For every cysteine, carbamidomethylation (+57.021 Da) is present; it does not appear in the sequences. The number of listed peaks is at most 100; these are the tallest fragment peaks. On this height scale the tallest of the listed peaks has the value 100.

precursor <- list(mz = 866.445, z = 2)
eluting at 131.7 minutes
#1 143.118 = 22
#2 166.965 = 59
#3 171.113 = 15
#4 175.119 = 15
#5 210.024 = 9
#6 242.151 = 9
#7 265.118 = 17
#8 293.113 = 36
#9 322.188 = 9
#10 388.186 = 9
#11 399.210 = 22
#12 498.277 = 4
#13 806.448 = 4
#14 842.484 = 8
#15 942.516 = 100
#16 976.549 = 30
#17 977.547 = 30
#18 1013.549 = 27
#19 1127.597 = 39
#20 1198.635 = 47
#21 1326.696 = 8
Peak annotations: 175.119 = y1+; 399.210 = y3+; 498.277 = y4+; 942.516 = y8+; 1013.549 = y9+; 1127.597 = y10+; 1198.635 = y11+; 1326.696 = y12+; 293.113 = b2+; 388.186 = b3-H2O+; 265.118 = a2+; 242.151 = int. LQ
Candidate: EYLQANAPYALVSHR
Match confidence: almost certain, 99%
Modifications: none; Molecular formula: C78H118N22O23; Calculated mass: 1730.8740 Da; Explained intensity: 64%; Bond coverage: 9 of 14; Neutral mass: 1730.875 Da; Order not shown by the fragments: E1-Y2, P8-L11, S13-H14

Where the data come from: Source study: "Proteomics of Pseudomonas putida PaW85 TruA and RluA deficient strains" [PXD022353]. The sample comes from Pseudomonas putida KT2440. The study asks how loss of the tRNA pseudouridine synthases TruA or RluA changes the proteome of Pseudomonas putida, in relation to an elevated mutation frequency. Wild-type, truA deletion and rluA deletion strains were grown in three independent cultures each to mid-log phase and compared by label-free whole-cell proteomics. The proteins were cleaved with trypsin. Acquisition instrument: LTQ Orbitrap XL.